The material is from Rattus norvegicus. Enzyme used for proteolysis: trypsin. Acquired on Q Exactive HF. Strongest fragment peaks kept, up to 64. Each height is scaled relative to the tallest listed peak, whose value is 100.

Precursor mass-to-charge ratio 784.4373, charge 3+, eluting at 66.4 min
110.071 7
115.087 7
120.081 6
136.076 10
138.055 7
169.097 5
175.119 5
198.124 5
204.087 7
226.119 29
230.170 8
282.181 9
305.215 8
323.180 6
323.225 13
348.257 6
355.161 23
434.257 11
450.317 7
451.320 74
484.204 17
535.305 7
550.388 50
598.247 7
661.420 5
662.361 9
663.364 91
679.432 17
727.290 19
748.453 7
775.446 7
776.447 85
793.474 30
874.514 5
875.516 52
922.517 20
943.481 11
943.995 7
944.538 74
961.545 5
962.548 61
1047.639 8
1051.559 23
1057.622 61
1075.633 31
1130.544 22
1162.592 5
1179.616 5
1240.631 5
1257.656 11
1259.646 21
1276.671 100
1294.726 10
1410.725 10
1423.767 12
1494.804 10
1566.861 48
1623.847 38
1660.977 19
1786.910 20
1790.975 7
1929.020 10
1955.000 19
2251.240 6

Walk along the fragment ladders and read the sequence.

Charge 3+ and m/z 784.4373 put the neutral mass of the precursor at 2350.290 Da.

y series from the C-terminal end, starting value H2O + H+ (19.018):
y1 451.320: +432.302 = K(+304.21)
y2 550.388: +99.068 = V
y3 679.432: +129.044 = E
y4 793.474: +114.042 = N
y5 922.517: +129.043 = E
y6 1051.559: +129.042 = E
y7 1179.616: +128.057 = Q
y8 1276.671: +97.055 = P
From the last y ion to the whole peptide (MH+): 1074.63 = a gap of unknown composition

b ions read from the N-terminal end; the starting point is a proton (1.007):
b1 434.257: +433.250 = E with the terminal +304.21
b2 535.305: +101.048 = T
b3 663.364: +128.059 = Q
b4 776.447: +113.083 = L/I
b5 875.516: +99.069 = V
b6 962.548: +87.032 = S
b7 1075.633: +113.085 = L/I

The peptide [+304.2071]-ETQIVSLPQEENEVK[+304.2071] is the match, with a theoretical mass of 2350.288 Da. The mass differences alone cannot distinguish L from I.

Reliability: 0.99
Annotated peaks: 198.124: PQ-CO internal | 226.119: PQ internal | 305.215: tag ion | 355.161: PQE internal | 434.257: b1 | 451.320: y1 | 484.204: PQEE internal | 535.305: b2 | 550.388: y2 | 598.247: PQEEN internal | 661.420: y3-H2O | 663.364: b3 | 679.432: y3 | 727.290: PQEENE internal | 748.453: a4 | 776.447: b4 | 793.474: y4 | 875.516: b5 | 922.517: y5 | 944.538: b6-H2O | 962.548: b6 | 1047.639: a7 | 1051.559: y6 | 1057.622: b7-H2O | 1075.633: b7 | 1162.592: y7-NH3 | 1179.616: y7 | 1259.646: y8-NH3 | 1276.671: y8